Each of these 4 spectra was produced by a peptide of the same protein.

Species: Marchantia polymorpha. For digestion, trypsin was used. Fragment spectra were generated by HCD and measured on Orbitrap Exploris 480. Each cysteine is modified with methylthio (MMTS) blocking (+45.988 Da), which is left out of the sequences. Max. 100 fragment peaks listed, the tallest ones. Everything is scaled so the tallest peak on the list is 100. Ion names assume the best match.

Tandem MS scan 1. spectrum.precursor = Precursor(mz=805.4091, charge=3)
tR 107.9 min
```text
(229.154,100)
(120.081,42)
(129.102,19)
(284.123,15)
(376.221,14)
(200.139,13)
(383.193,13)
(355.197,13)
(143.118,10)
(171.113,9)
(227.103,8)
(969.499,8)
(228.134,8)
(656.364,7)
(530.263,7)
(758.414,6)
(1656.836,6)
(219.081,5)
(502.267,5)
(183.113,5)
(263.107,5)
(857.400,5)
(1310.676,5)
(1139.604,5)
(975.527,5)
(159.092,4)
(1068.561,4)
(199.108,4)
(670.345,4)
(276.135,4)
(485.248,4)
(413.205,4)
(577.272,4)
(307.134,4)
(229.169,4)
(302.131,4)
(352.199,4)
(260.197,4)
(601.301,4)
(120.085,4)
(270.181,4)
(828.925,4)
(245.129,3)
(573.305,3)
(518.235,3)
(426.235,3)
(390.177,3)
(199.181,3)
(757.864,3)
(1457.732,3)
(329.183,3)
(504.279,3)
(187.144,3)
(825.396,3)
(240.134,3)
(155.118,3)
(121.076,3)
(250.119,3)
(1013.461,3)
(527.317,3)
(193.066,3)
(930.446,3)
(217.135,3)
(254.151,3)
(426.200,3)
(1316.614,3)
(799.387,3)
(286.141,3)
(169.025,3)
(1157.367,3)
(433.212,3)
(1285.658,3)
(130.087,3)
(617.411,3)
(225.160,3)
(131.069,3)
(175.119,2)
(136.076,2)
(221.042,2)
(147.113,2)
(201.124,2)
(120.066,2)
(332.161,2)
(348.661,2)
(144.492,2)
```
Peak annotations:
- 229.154: y2+ +PL
- 376.221: y3+ +F
- 758.414: y7+
- 171.113: b2+ +AV
- 270.181: b3+ +V
- 527.317: b5+ +EK
- 656.364: b6+ +E
- 969.499: b9+ +PSE
- 485.248: b9++
- 1068.561: b10+ +V
- 1139.604: b11+ +A
- 1310.676: b14+ +GGG
- 1457.732: b15+ +F
- 1656.836: b17+ +QA
- 828.925: b17++
- 143.118: a2+
- 199.108: int(EP-CO)
- 217.135: int(FP-CO)
- 227.103: int(EP)
- 228.134: int(VAG)
- 245.129: int(FP)
- 276.135: int(FQ)
- 284.123: int(PEG)
- 286.141: int(EGV)
- 355.197: int(KEP)
- 383.193: int(PEGV)
- 390.177: int(GGFQ)
- 413.205: int(PSEV)
- 426.200: int(QAPE)
- 433.212: int(EGVF)
- 530.263: int(PEGVF)
- 120.081: imm. F
Peptide: AVVEKEPSEVAGGGFQAPEGVFPL
Certainty: almost certain

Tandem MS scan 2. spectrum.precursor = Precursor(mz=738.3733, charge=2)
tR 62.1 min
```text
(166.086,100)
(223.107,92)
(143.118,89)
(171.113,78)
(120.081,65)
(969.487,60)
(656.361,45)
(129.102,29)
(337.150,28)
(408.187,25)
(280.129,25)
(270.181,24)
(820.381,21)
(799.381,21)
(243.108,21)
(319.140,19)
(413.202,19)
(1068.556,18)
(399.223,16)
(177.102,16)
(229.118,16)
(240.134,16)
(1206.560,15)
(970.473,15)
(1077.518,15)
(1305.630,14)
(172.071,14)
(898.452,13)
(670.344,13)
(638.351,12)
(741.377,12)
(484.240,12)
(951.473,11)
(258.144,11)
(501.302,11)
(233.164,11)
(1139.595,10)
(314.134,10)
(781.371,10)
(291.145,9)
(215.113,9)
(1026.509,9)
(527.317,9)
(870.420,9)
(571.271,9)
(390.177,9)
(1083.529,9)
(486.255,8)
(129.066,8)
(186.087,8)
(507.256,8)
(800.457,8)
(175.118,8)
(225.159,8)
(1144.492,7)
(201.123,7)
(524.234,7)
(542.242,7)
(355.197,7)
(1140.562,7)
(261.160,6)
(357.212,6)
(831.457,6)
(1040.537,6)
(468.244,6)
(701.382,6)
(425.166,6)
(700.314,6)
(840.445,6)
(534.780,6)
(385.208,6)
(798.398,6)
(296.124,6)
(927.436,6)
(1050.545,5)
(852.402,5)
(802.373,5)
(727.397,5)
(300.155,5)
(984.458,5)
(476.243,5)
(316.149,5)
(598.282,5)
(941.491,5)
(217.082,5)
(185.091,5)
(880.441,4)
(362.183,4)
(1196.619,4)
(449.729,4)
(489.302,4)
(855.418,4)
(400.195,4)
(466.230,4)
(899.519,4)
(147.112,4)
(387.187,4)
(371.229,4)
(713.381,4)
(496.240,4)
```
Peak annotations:
- 166.086: y1+ +F
- 223.107: y2+ +G
- 280.129: y3+ +G
- 337.150: y4+ +G
- 408.187: y5+ +A
- 507.256: y6+ +V
- 820.381: y9+ +PSE
- 1077.518: y11+ +KE
- 1206.560: y12+ +E
- 1305.630: y13+ +V
- 171.113: b2+ +AV
- 270.181: b3+ +V
- 399.223: b4+ +E
- 527.317: b5+ +K
- 656.361: b6+ +E
- 840.445: b8+ +PS
- 969.487: b9+ +E
- 1068.556: b10+ +V
- 534.780: b10++
- 1139.595: b11+ +A
- 1196.619: b12+ +G
- 319.140: y4-H2O+
- 802.373: y9-H2O+
- 638.351: b6-H2O+
- 951.473: b9-H2O+
- 476.243: b9-H2O++
- 1050.545: b10-H2O+
- 143.118: a2+
- 371.229: a4+
- 941.491: a9+
- 129.066: int(AG)
- 172.071: int(GGG)
- 185.091: int(PS)
- 186.087: int(AGG)
- 201.123: int(VE-CO)
- 217.082: int(SE)
- 229.118: int(VE)
- 240.134: int(EK-H2O)
- 243.108: int(AGGG)
- 258.144: int(EK)
- 296.124: int(EPS-H2O)
- 300.155: int(EVA)
- 314.134: int(EPS)
- 316.149: int(SEV)
- 355.197: int(KEP)
- 357.212: int(VEK)
- 387.187: int(EKE)
- 413.202: int(PSEV)
- 484.240: int(EKEP)
- 486.255: int(VEKE)
- 120.081: imm. F
Peptide: AVVEKEPSEVAGGGF
Certainty: almost certain

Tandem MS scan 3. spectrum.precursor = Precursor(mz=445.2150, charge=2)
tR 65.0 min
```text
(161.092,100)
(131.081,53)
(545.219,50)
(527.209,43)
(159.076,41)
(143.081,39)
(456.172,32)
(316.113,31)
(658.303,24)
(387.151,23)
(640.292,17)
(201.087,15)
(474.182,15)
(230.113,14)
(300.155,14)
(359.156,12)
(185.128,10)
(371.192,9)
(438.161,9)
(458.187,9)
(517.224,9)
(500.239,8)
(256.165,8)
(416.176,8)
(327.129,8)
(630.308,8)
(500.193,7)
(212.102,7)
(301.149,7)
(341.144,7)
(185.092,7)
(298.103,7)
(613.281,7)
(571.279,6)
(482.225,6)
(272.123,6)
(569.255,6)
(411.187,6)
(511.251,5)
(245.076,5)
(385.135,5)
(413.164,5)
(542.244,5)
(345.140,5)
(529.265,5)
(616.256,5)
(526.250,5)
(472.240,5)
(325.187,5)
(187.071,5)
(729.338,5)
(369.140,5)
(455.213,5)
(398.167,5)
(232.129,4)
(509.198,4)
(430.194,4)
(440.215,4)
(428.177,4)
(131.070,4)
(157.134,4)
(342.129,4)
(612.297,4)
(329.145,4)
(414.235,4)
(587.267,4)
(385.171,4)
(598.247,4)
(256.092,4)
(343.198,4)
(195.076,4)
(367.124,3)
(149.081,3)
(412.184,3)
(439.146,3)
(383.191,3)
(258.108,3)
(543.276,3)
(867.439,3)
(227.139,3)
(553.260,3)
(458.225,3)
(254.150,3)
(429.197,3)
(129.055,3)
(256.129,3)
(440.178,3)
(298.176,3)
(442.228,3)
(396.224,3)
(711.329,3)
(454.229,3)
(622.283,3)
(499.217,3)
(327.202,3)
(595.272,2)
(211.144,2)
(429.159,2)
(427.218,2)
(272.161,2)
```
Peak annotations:
- 161.092: y2+ +AA
- 232.129: y3+ +A
- 159.076: b2+ +SA
- 230.113: b3+ +A
- 359.156: b4+ +E
- 474.182: b5+ +D
- 545.219: b6+ +A
- 658.303: b7+ +L
- 729.338: b8+ +A
- 143.081: y2-H2O+
- 327.202: y4-H2O+
- 212.102: b3-H2O+
- 341.144: b4-H2O+
- 456.172: b5-H2O+
- 527.209: b6-H2O+
- 640.292: b7-H2O+
- 711.329: b8-H2O+
- 131.081: a2+
- 517.224: a6+
- 630.308: a7+
- 157.134: int(AL-CO)
- 185.128: int(AL)
- 187.071: int(DA)
- 201.087: int(AE)
- 245.076: int(ED)
- 256.165: int(ALA)
- 272.123: int(AAE)
- 298.103: int(AED-H2O)
- 300.155: int(DAL)
- 316.113: int(AED)
- 371.192: int(DALA)
- 387.151: int(AAED)
- 429.197: int(EDAL)
Peptide: SAAEDALAAA
Certainty: almost certain

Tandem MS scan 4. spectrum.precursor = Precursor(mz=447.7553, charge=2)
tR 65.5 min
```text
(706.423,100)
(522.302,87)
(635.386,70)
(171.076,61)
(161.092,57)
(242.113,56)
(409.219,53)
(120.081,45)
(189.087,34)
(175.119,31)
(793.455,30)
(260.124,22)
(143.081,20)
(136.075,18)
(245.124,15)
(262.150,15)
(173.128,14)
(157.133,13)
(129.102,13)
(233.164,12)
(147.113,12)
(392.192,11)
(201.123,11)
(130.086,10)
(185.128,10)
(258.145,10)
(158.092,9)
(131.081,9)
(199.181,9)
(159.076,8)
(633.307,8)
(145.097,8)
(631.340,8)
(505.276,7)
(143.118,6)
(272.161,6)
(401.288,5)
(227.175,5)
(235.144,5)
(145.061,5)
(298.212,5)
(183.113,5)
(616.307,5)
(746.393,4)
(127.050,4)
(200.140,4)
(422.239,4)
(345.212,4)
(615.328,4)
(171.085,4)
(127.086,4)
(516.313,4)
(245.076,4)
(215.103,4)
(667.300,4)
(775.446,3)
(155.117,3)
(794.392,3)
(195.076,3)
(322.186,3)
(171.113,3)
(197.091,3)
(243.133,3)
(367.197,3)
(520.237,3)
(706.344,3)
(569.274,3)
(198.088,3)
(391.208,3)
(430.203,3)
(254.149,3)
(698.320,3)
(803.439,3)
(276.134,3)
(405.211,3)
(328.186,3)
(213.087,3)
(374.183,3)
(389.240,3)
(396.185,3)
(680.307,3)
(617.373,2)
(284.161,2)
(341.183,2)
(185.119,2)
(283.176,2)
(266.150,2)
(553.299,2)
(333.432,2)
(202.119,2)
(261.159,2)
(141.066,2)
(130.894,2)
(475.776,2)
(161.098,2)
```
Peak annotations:
- 175.119: y1+ +R
- 262.150: y2+ +S
- 409.219: y3+ +F
- 522.302: y4+ +L
- 635.386: y5+ +L
- 706.423: y6+ +A
- 793.455: y7+ +S
- 189.087: b2+ +TS
- 260.124: b3+ +A
- 158.092: y1-NH3+
- 245.124: y2-NH3+
- 391.208: y3-H2O+
- 392.192: y3-NH3+
- 505.276: y4-NH3+
- 617.373: y5-H2O+
- 775.446: y7-H2O+
- 171.076: b2-H2O+
- 242.113: b3-H2O+
- 161.092: a2+
- 131.081: int(SA-CO)
- 141.066: int(SA-H2O)
- 157.133: int(AL-CO)
- 159.076: int(SA)
- 185.128: int(AL)
- 199.181: int(LL-CO)
- 227.175: int(LL)
- 233.164: int(LF-CO)
- 254.149: int(SAL-H2O)
- 261.159: int(LF)
- 272.161: int(SAL)
- 298.212: int(ALL)
- 120.081: imm. F
Peptide: TSALLFSR
Certainty: almost certain

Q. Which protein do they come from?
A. non-specific serine/threonine protein kinase (AXG93_2587s1380, A0A176WSA1).

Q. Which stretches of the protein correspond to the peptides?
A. TSALLFSR (44-51), SAAEDALAAA (52-61), AVVEKEPSEVAGGGF (184-198), AVVEKEPSEVAGGGFQAPEGVFPL (184-207).

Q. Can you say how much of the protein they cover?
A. The peptides include 42 of the 1115 residues of the protein (4%).